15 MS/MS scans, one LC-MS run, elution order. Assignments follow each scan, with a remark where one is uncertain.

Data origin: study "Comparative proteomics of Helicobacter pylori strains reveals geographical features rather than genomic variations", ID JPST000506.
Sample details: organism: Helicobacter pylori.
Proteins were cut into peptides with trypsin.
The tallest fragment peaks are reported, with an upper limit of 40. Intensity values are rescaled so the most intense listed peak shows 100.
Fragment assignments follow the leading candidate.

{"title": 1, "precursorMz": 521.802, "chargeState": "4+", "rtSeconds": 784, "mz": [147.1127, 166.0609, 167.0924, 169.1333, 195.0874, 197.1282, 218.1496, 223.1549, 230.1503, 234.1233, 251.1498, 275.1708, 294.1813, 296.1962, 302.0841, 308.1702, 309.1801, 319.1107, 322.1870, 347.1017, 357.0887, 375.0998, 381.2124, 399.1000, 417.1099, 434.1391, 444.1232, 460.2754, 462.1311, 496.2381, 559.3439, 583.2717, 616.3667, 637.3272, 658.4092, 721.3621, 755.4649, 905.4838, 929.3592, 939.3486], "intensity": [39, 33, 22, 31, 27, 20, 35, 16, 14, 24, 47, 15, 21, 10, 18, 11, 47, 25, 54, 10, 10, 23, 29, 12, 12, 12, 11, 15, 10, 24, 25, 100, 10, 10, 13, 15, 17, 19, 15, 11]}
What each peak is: no ion series assigned
Plausible peptides: unassigned

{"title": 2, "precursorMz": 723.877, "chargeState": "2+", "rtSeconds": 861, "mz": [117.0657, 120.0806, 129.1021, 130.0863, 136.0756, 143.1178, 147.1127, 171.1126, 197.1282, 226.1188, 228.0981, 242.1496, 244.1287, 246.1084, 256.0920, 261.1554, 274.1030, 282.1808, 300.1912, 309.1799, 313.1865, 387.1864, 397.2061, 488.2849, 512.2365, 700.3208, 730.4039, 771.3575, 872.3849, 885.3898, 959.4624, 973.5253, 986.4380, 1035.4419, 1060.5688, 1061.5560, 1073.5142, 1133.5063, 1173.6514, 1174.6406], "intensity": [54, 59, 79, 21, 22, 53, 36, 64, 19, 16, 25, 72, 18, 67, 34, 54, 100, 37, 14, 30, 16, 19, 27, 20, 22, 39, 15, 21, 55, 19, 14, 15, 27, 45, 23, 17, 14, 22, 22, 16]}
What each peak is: {"b2+": 274.1030, "y1-H2O+": 129.1021, "a2+": 246.1084, "y2+": 261.1554, "a1+": 117.0657, "b6-NH3+": 700.3208, "y1+": 147.1127, "b2-H2O+": 256.0920, "y9+": 1060.5688, "y10+": 1173.6514, "y1-NH3+": 130.0863, "y4+": 488.2849, "b3+": 387.1864, "y2-NH3+": 244.1287, "y8+": 973.5253, "y6+": 730.4039, "b9+": 1073.5142, "b8+": 959.4624}
Plausible peptides:
#1 [Carbamidomethyl]-SELSDKLENINK (moderate, 65%)
#2 SE[Carbamidomethyl]LSDKLENINK (very weak, 10%)
The site of the modification is ambiguous.

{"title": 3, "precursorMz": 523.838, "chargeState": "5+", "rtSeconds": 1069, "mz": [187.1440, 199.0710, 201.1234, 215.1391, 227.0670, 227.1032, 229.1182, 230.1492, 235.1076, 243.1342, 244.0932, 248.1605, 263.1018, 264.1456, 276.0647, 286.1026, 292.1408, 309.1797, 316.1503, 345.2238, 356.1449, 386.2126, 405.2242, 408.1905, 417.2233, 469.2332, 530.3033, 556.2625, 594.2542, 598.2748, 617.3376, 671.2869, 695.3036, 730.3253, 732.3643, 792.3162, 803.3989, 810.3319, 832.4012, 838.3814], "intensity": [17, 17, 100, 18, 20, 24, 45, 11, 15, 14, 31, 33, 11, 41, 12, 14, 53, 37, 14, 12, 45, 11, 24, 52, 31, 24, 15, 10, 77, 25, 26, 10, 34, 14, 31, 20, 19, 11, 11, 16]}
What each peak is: {"y5+": 594.2542, "b2+": 292.1408, "y3+": 408.1905, "a2+": 264.1456, "y6+": 695.3036, "y2+": 248.1605, "b3+": 405.2242, "y7-H2O+": 792.3162, "y7+": 810.3319, "y2-H2O+": 230.1492}
Plausible peptides:
#1 [Carbamidomethyl]-PHIQSSHSNHFDFTLDTADC[Carbamidomethyl]TK (very weak, 30%)
#2 PH[Carbamidomethyl]IQSSHSNHFDFTLDTADC[Carbamidomethyl]TK (very weak, 5%)
The site of the modification is ambiguous.

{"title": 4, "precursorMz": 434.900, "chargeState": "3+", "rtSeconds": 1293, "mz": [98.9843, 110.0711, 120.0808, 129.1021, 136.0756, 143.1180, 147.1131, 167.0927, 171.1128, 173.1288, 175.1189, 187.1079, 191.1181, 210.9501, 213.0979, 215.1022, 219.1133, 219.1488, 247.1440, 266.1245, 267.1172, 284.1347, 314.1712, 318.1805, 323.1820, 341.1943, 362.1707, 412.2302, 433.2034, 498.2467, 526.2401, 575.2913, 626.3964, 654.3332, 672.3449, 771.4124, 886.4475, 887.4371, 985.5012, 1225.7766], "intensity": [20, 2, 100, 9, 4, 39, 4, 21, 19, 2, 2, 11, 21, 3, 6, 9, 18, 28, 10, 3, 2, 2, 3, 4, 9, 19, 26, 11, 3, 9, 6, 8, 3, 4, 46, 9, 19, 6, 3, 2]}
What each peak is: {"immonium F": 120.0808, "y5+": 672.3449, "a2+": 143.1180, "internal FV-CO": 219.1488, "internal FVD": 362.1707, "internal AF-CO": 191.1181, "y2+": 341.1943, "y7+": 886.4475, "b2+": 171.1128, "internal AF": 219.1133, "internal VD-CO": 187.1079, "y3+": 412.2302, "internal FV": 247.1440, "y2-H2O+": 323.1820, "y1-H2O+": 129.1021, "y6+": 771.4124, "internal VD": 215.1022, "y4+": 575.2913, "internal PYAH[Carbamidomethyl]": 526.2401, "immonium Y": 136.0756, "y1+": 147.1131, "b3+": 318.1805, "internal AH[Carbamidomethyl]": 266.1245, "y8+": 985.5012, "internal VDV": 314.1712, "immonium H": 110.0711}
Plausible peptides:
#1 VAFVDVPYAH[Carbamidomethyl]K (strong, 90%)
Modifications: carbamidomethylation on H10
Cleavages seen: 9 of 10

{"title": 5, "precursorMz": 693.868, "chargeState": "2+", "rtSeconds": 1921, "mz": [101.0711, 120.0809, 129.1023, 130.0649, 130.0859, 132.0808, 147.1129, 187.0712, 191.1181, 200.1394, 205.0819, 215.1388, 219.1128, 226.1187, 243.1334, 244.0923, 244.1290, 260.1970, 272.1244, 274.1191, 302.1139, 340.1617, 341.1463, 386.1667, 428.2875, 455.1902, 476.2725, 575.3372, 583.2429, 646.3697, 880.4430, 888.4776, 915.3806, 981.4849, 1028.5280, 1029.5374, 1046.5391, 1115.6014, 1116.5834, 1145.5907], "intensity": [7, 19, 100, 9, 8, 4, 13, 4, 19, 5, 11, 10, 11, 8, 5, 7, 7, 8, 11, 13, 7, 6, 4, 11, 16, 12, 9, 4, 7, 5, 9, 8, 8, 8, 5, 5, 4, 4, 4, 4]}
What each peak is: {"a1+": 129.1023, "y1+": 147.1129, "b2+": 272.1244, "b3+": 386.1667, "internal EI-CO": 215.1388, "y4+": 476.2725, "y1-NH3+": 130.0859, "y8+": 888.4776, "y2+": 260.1970, "immonium Q": 101.0711, "a2+": 244.1290, "internal EI": 243.1334, "y6+": 646.3697, "y10+": 1115.6014, "y5+": 575.3372}
Plausible peptides:
#1 [Carbamidomethyl]-VDNLNQAVSEIK (moderate, 65%)
#2 VD[Carbamidomethyl]NLNQAVSEIK (very weak, 10%)
The site of the modification is ambiguous.

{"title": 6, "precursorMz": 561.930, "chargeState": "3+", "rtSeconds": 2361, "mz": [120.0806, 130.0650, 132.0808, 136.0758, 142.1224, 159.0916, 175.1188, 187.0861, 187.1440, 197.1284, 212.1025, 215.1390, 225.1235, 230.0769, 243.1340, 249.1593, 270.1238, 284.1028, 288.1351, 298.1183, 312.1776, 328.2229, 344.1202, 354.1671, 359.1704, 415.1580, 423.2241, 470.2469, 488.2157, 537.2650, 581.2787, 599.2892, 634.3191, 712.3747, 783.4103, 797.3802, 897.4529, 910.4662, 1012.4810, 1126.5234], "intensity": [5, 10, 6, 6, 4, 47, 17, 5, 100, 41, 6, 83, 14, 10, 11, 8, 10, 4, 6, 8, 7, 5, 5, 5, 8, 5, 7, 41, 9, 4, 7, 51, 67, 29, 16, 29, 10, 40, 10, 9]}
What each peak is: {"a2+": 215.1390, "immonium W": 159.0916, "y1+": 175.1188, "b2-H2O+": 225.1235, "b2+": 243.1340, "y9+": 1012.4810, "y8+": 897.4529, "y10+": 1126.5234, "y2+": 312.1776, "b3-H2O+": 354.1671}
Plausible peptides:
#1 ELEWNDSALE[Carbamidomethyl]GAHR (very weak, 30%)
#2 ELEWNDSALEGAH[Carbamidomethyl]R (very weak, 5%)
The site of the modification is ambiguous.

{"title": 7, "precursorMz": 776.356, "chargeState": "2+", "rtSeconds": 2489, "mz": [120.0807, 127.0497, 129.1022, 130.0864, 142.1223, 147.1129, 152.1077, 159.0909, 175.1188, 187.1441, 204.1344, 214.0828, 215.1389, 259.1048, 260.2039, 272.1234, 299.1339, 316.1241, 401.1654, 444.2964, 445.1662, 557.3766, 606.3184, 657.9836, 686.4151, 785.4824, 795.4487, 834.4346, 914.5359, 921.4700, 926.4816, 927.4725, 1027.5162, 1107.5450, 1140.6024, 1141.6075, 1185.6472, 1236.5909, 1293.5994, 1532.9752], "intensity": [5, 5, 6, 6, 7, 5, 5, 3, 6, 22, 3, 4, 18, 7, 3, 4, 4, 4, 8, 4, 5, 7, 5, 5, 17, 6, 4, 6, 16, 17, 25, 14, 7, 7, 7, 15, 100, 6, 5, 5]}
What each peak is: {"y9+": 921.4700, "y10+": 1107.5450, "b2+": 259.1048, "y8+": 834.4346, "y1+": 175.1188, "y11+": 1236.5909, "b4+": 445.1662, "y12+": 1293.5994, "y6+": 606.3184, "b3+": 316.1241, "immonium W": 159.0909}
Plausible peptides:
#1 [Carbamidomethyl]-NSGEWSDLSSSVAR (moderate, 70%)

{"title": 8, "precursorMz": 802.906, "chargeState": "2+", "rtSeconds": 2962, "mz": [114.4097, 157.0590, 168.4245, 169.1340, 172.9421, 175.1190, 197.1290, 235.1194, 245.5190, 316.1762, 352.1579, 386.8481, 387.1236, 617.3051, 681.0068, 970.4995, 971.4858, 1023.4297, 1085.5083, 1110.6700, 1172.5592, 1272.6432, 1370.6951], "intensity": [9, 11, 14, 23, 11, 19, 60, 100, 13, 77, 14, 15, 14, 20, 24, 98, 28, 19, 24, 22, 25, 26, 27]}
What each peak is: {"b2+": 235.1194, "y8+": 970.4995, "b3-H2O+": 316.1762, "internal PV": 197.1290, "y12+": 1370.6951, "y10+": 1172.5592, "internal PV-CO": 169.1340, "b6-H2O+": 617.3051, "y1+": 175.1190}
Plausible peptides:
#1 HPVVSN[Deamidated]YIYGLGER (strong, 90%)
Modifications: deamidation on N6
Cleavages seen: 4 of 13

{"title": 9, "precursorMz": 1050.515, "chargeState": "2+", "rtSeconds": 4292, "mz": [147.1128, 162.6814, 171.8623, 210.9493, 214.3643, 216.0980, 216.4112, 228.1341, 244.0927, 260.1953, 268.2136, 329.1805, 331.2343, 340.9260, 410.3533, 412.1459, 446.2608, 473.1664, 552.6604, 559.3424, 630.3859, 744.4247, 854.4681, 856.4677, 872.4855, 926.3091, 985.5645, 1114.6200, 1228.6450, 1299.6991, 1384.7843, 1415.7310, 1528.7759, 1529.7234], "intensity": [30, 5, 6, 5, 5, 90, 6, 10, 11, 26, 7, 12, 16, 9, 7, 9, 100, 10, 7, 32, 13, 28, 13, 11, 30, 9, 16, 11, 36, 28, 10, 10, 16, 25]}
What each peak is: {"y4+": 446.2608, "b2+": 216.0980, "y11+": 1228.6450, "y5+": 559.3424, "y1+": 147.1128, "y8+": 872.4855, "y12+": 1299.6991, "y7+": 744.4247, "y2+": 260.1953, "y3+": 331.2343, "y14+": 1528.7759, "y9+": 985.5645, "y6+": 630.3859, "b3+": 329.1805, "internal NE": 244.0927, "y10+": 1114.6200, "internal NEND": 473.1664, "internal NL": 228.1341}
Plausible peptides:
#1 TNLNENDANEIQNAIN[Deamidated]ALK (very strong, 99%)
Modifications: deamidation on N16
Cleavages seen: 15 of 18

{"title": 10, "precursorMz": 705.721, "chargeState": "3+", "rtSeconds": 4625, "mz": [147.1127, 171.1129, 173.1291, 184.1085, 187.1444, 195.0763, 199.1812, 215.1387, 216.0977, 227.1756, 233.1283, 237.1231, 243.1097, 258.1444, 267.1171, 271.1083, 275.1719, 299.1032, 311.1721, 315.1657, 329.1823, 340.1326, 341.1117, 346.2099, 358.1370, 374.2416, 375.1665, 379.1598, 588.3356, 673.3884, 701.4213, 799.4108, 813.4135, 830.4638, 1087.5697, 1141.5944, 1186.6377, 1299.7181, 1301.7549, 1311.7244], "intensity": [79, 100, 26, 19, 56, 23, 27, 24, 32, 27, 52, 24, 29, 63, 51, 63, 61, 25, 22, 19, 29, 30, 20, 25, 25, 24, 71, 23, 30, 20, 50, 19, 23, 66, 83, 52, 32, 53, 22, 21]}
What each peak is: {"y9+": 1087.5697, "y1+": 147.1127, "b3+": 375.1665, "y2-NH3+": 258.1444, "y2+": 275.1719, "y11+": 1299.7181, "y10+": 1186.6377, "internal NTL": 329.1823, "b3-NH3+": 358.1370, "y3+": 374.2416, "internal YNT": 379.1598, "b2-NH3+": 195.0763, "internal NTL-H2O": 311.1721, "y6+": 673.3884, "b7-NH3+": 799.4108, "a2+": 184.1085}
Plausible peptides:
#1 NPYNTLILVNDK[Carbamidomethyl]GEIVQK (very weak, 20%)
#2 NPYNTLILVND[Carbamidomethyl]KGEIVQK (very weak, 15%)
The site of the modification is ambiguous.

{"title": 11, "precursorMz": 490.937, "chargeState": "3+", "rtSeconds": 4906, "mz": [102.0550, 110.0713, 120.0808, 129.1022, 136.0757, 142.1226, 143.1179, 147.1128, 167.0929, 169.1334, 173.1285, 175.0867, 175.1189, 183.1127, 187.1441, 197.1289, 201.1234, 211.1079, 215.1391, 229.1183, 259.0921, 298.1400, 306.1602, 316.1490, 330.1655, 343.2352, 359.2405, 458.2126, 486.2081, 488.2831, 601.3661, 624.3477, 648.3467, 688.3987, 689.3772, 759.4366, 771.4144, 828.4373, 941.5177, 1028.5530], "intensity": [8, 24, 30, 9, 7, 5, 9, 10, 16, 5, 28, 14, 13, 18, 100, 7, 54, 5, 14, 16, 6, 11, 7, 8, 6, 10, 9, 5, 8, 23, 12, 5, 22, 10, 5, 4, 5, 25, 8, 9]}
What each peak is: {"a2+": 187.1441, "internal LS": 201.1234, "immonium F": 120.0808, "internal LS-CO": 173.1285, "y7+": 828.4373, "immonium H": 110.0713, "internal LS-H2O": 183.1127, "internal LD": 229.1183, "b2+": 215.1391, "internal DLS-H2O": 298.1400, "y1+": 147.1128, "y3+": 343.2352, "y1-H2O+": 129.1022, "y9+": 1028.5530, "internal DLS": 316.1490, "y8+": 941.5177, "internal GFSH[Carbamidomethyl]": 486.2081, "b2-H2O+": 197.1289, "b3+": 330.1655, "y5+": 624.3477, "y6+": 771.4144}
Plausible peptides:
#1 TLDLSLGFSH[Carbamidomethyl]PVK (moderate, 75%)

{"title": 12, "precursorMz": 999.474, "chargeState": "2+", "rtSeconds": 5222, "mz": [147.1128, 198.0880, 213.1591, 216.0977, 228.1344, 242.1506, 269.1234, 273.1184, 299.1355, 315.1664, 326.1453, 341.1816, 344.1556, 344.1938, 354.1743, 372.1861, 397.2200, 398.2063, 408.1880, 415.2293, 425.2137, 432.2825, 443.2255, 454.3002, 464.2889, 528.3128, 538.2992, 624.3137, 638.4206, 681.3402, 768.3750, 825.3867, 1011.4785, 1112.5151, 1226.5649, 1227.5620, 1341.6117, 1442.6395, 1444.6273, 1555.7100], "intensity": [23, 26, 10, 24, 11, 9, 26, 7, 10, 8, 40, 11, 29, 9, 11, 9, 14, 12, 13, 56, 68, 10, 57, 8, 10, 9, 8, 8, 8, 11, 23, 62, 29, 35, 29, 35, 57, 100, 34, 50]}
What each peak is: {"y13+": 1442.6395, "b6-H2O+": 425.2137, "y8+": 825.3867, "y12+": 1341.6117, "b6+": 443.2255, "a6+": 415.2293, "y14+": 1555.7100, "b5-H2O+": 326.1453, "y10+": 1112.5151, "y11+ isotope": 1227.5620, "y9+": 1011.4785, "b5+": 344.1556, "y11+": 1226.5649, "b3-H2O+": 198.0880, "b4-H2O+": 269.1234, "b3+": 216.0977, "y1+": 147.1128, "y7+": 768.3750, "internal AGV": 228.1344, "y6+": 681.3402, "internal VI": 213.1591, "y4+": 464.2889, "internal SAGV": 315.1664, "y5+": 624.3137, "b7-H2O+": 538.2992, "internal GSAG": 273.1184}
Plausible peptides:
#1 AGSAGVITN[Deamidated]NTWGSGC[Carbamidomethyl]AFVK (moderate, 75%)
#2 AGSAGVITNN[Deamidated]TWGSGC[Carbamidomethyl]AFVK (very weak, 25%)
The site of the modification is ambiguous.

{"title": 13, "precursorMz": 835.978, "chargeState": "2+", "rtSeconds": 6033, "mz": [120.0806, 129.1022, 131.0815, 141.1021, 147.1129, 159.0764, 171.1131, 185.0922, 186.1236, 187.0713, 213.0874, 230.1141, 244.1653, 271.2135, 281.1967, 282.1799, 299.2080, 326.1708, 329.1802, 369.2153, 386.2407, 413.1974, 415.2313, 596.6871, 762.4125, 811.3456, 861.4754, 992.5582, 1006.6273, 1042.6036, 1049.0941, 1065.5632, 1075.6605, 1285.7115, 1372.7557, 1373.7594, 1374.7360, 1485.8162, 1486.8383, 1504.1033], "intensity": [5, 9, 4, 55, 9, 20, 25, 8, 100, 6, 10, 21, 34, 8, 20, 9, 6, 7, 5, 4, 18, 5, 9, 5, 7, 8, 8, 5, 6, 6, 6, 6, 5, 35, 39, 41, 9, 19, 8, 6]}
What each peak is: {"b1+": 186.1236, "y13+ isotope": 1373.7594, "y13+": 1372.7557, "y12+": 1285.7115, "y2+": 244.1653, "b2-H2O+": 281.1967, "y14+": 1485.8162, "b3+": 386.2407, "internal PD": 213.0874, "y1-H2O+": 129.1022, "y1+": 147.1129, "y4+": 415.2313, "b2-NH3+": 282.1799, "y8+": 861.4754, "internal SP": 185.0922, "a2+": 271.2135, "y7+": 762.4125, "internal PDL": 326.1708, "b2+": 299.2080, "immonium F": 120.0806, "b3-NH3+": 369.2153}
Plausible peptides:
#1 [Carbamidomethyl]-KLSPDLVVTFVGNPK (moderate, 75%)
#2 K[Carbamidomethyl]LSPDLVVTFVGNPK (very weak, 10%)
The site of the modification is ambiguous.

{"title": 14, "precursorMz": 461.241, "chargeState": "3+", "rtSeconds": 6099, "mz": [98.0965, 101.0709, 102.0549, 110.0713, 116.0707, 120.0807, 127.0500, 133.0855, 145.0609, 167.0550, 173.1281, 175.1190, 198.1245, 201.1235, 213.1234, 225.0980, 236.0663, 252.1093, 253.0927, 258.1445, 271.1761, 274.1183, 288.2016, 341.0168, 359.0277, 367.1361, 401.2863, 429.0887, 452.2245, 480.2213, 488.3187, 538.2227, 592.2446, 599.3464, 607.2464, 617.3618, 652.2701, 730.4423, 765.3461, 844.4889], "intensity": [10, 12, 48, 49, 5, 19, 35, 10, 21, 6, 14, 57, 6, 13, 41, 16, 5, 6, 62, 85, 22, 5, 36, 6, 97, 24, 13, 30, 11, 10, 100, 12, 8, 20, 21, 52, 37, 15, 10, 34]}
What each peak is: {"y4+": 488.3187, "a2+": 258.1445, "internal DH": 253.0927, "y1+": 175.1190, "y5+": 617.3618, "immonium H": 110.0713, "immonium E": 102.0549, "b5+": 652.2701, "y2+": 288.2016, "y7+": 844.4889, "internal DHN": 367.1361, "y2-NH3+": 271.1761, "a1+": 145.0609, "y5-H2O+": 599.3464, "internal DH-CO": 225.0980, "y6+": 730.4423, "internal SI-CO": 173.1281, "internal SI": 201.1235, "y3+": 401.2863, "b4+": 538.2227, "internal IDHN": 480.2213, "b6+": 765.3461, "internal HN": 252.1093}
Plausible peptides:
#1 [Carbamidomethyl]-DIDHNIESIIR (weak, 60%)
#2 DIDH[Carbamidomethyl]NIESIIR (very weak, 10%)
The site of the modification is ambiguous.

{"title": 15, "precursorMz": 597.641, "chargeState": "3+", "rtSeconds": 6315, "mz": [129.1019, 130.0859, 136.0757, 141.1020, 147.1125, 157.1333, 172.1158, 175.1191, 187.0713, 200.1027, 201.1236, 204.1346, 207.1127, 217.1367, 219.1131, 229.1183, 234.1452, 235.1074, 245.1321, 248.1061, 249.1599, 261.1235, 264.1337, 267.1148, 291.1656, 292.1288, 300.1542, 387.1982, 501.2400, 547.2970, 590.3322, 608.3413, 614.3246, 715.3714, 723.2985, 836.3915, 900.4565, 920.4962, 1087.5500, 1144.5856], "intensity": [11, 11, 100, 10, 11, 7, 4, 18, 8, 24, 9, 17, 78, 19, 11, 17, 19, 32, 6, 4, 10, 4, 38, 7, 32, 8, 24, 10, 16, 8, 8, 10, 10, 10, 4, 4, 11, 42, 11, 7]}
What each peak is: no ion series assigned
Plausible peptides: unknown